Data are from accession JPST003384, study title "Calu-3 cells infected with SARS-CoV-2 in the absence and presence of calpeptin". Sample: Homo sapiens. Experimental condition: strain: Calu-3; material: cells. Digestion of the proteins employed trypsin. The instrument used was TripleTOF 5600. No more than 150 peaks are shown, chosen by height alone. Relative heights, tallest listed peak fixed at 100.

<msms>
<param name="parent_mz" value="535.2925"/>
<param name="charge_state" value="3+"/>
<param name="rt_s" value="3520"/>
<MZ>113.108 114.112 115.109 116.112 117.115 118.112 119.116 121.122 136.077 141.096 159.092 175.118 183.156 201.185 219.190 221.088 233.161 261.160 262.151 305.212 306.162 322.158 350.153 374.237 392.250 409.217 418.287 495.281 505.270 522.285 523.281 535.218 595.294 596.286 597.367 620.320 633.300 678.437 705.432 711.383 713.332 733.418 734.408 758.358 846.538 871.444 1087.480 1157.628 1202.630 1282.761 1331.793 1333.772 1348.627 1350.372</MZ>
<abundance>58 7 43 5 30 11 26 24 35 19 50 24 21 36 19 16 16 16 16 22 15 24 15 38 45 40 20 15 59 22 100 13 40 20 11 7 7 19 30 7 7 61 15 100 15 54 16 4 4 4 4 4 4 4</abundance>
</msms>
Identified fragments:
mz,ion
175.118,y1
262.151,y2
409.217,y3
595.294,y4
758.358,y5
871.444,y6
523.281,b2
733.418,b4
505.270,b2-18
495.281,a2
136.077,immonium Y
159.092,immonium W
305.212,intact tag
113.108,tag reporter
114.112,tag reporter
115.109,tag reporter
116.112,tag reporter
117.115,tag reporter
118.112,tag reporter
119.116,tag reporter
121.122,tag reporter
Top hit: [+304.2054]-SMPLIYWFSR (0.99)
Mods: an iTRAQ 8-plex tag on the N-terminus
Calculated mass: 1602.8535 Da
Share of listed intensity explained: 61%
Bonds covered: 7 of 9
Taxon: Homo sapiens
Observed mass: 1602.856 Da